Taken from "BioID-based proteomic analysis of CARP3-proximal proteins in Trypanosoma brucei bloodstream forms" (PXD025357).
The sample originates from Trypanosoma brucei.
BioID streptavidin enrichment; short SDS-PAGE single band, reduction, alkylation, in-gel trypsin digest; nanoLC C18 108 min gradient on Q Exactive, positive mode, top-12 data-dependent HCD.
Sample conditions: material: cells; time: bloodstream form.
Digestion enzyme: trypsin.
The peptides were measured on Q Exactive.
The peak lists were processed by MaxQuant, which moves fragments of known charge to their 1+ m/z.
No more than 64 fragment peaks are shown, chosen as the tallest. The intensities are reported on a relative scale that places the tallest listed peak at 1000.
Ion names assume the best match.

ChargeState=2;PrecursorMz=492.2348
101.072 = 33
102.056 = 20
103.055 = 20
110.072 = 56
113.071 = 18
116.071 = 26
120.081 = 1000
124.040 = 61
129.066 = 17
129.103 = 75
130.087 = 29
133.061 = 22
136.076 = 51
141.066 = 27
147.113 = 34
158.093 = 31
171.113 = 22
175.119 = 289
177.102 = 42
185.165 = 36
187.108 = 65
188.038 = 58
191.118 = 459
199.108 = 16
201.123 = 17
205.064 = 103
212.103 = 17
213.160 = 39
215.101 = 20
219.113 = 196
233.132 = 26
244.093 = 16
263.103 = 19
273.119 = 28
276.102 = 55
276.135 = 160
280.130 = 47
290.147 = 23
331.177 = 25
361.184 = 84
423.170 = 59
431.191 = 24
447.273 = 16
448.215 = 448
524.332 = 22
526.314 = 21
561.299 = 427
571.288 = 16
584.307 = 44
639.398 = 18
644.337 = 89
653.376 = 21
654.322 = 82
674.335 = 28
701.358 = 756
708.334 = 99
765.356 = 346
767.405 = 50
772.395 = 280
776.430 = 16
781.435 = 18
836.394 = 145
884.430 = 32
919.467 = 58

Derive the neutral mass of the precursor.
982.455 Da, the result of (m/z minus 1.00728) times 2.

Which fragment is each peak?
175.119 y1; 290.147 y2; 361.184 y3; 448.215 y4; 561.299 y5; 708.334 y6; 765.356 y7; 836.394 y8; 219.113 b2; 276.135 b3; 423.170 b4; 158.093 y1-NH3; 273.119 y2-NH3; 431.191 y4-NH3; 644.337 y6-CH4SO; 701.358 y7-CH4SO; 772.395 y8-CH4SO; 191.118 a2; 101.072 AG-CO internal; 129.066 AG internal; 201.123 IS internal; 205.064 GM[Oxidation] internal; 276.102 AGM[Oxidation] internal; 120.081 F immonium

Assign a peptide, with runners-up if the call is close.
FAGM[Oxidation]ISADR (secure, 99%)